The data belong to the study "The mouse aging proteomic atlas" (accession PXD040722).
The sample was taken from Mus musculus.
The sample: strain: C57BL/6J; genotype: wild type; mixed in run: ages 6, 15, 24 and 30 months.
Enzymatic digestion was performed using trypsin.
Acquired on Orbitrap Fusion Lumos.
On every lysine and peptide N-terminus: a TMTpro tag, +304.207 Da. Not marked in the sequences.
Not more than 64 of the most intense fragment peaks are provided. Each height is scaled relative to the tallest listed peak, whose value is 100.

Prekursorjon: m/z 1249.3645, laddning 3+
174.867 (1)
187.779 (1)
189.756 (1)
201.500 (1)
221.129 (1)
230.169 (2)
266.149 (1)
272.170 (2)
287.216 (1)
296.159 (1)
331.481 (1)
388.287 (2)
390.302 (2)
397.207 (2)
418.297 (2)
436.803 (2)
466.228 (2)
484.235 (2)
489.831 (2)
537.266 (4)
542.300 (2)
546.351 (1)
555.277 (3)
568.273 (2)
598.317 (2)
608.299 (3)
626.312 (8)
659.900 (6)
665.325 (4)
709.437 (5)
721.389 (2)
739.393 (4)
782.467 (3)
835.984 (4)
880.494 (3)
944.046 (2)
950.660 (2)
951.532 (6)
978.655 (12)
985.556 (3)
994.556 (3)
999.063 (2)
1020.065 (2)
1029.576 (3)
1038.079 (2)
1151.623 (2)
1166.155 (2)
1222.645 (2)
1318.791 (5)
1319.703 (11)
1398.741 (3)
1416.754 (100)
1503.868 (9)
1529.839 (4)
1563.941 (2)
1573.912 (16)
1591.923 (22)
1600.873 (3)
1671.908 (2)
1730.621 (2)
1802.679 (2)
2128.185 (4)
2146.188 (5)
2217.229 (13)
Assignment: IQKPNEVSSPPTTSAAIPPAAEAQPLAAQPR
P(correct): 99%
Not ruled out: none
Mods: only the fixed ones; Precursor error: +1.5 ppm; Bonds covered: 19 of 30; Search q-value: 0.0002; Protein match: Myopalladin (Mypn, Q5DTJ9); Species: Mus musculus; Measured neutral mass: 3745.072 Da; Order not fixed by the main ion series: P4-E6, P10-T12, A21-E22, Q24-L26, A27-Q29, P30-R31
Peaks accounted for: internal-PPA = 266.15 | y2 = 272.17 | internal-PPT = 296.16 | a1 = 390.30 | internal-PPTT = 397.21 | b1 = 418.30 | internal-PPAAE = 466.23 | internal-PPTTS = 484.24 | b3^2+ = 489.83 | internal-PPAAEA = 537.27 | y5 = 542.30 | b2 = 546.35 | internal-PPTTSA = 555.28 | internal-PAAEAQ = 568.27 | b6^2+ = 659.90 | b7^2+ = 709.44 | b10-H2O^2+ = 835.98 | y8 = 880.49 | b12^2+ = 944.05 | a3 = 950.66 | y9 = 951.53 | b3 = 978.66 | b13-H2O^2+ = 985.56 | b13^2+ = 994.56 | b14-NH3^2+ = 1029.58 | b14^2+ = 1038.08 | y11 = 1151.62 | y12 = 1222.65 | b6 = 1318.79 | y13 = 1319.70 | y14-H2O = 1398.74 | y14 = 1416.75 | y15 = 1529.84 | b9-H2O = 1573.91 | b9 = 1591.92 | y16 = 1600.87 | y17 = 1671.91 | b15-H2O = 2128.19 | b15 = 2146.19 | b16 = 2217.23